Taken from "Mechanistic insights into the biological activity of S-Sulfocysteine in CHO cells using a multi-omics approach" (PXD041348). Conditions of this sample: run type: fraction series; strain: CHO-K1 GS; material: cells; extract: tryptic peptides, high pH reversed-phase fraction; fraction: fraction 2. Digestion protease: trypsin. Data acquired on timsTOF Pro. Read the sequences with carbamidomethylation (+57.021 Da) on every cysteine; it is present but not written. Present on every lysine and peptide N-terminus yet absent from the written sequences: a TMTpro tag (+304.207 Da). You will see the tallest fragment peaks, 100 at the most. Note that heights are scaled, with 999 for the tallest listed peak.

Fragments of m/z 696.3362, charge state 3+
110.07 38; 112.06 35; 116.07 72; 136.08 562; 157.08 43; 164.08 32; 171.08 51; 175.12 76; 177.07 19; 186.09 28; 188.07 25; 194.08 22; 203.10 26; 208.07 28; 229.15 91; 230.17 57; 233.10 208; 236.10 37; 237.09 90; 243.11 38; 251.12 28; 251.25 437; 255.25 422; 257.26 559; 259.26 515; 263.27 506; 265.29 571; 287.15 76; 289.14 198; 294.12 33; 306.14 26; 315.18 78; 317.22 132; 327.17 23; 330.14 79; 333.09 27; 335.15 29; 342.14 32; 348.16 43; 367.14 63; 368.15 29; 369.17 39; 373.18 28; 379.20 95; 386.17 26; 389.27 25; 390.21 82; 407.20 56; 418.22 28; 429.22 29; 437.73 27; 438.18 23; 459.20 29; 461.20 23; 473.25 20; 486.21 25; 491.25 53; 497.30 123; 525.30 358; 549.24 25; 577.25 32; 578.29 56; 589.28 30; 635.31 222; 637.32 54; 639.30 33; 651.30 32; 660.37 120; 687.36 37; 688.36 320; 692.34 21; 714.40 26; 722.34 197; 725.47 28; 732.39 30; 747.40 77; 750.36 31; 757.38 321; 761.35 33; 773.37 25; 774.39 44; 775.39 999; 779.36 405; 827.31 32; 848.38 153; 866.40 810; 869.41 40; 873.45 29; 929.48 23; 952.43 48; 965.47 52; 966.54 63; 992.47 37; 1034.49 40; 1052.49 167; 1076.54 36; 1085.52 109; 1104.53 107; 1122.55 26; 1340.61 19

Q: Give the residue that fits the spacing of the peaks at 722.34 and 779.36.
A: The residue mass of glycine (G) is 57.02, which matches the gap of 57.02.

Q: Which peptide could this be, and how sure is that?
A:
1) GYYSPYSVSGSGSTAGSR, probability 0.99

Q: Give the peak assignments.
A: 136.08 = imm. Y; 175.12 = y1; 373.18 = y4-NH3; 390.21 = y4; 473.25 = y5-H2O; 491.25 = y5; 497.30 = a2; 525.30 = b2; 578.29 = y6; 635.31 = y7; 660.37 = a3; 688.36 = b3; 722.34 = y8; 747.40 = a4; 757.38 = b4-H2O; 761.35 = y9-H2O; 775.39 = b4; 779.36 = y9; 848.38 = y10-H2O; 866.40 = y10; 965.47 = y11; 1034.49 = y12-H2O; 1052.49 = y12; 1104.53 = b7-H2O; 1122.55 = b7

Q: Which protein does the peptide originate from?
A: Plectin (LOC113834516, A0A8C2MMF7), residues 4618 to 4635 (not unique: other genes encoding it, 1).

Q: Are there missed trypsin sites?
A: Count: 0.

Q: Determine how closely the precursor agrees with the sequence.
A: With a calculated m/z of 696.3382, the error comes to -2.9 ppm.